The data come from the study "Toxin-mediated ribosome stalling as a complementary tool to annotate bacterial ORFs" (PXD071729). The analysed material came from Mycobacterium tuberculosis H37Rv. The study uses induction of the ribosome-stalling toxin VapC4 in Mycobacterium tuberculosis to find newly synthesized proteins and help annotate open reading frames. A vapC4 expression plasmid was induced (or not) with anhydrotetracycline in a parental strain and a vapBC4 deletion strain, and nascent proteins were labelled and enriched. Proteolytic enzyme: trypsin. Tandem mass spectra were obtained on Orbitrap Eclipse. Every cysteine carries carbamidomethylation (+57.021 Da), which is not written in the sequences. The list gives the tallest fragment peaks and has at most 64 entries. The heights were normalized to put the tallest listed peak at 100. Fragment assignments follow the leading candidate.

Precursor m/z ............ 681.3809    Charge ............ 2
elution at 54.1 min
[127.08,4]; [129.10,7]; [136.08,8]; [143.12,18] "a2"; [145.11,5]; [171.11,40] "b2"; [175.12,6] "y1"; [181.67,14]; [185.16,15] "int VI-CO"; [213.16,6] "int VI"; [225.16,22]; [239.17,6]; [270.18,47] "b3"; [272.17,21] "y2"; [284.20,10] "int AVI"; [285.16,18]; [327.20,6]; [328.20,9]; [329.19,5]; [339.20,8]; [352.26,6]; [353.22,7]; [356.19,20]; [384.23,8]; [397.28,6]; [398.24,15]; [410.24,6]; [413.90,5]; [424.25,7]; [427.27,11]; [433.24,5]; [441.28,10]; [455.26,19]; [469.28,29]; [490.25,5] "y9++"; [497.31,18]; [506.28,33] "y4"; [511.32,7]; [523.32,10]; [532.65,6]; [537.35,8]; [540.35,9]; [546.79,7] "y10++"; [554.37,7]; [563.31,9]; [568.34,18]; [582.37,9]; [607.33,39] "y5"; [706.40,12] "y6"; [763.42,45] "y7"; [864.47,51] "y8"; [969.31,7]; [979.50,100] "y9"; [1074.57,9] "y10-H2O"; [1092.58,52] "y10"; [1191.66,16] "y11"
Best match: VAVIDTGVTPHPR
Confidence: confident
Chemical formula: C60H100N18O18; Calculated mass: 1360.7463 Da; Precursor mass error: +0.7 ppm; Neutral mass: 1360.747 Da; Residues the ladder does not order: V1-A2, P10-H11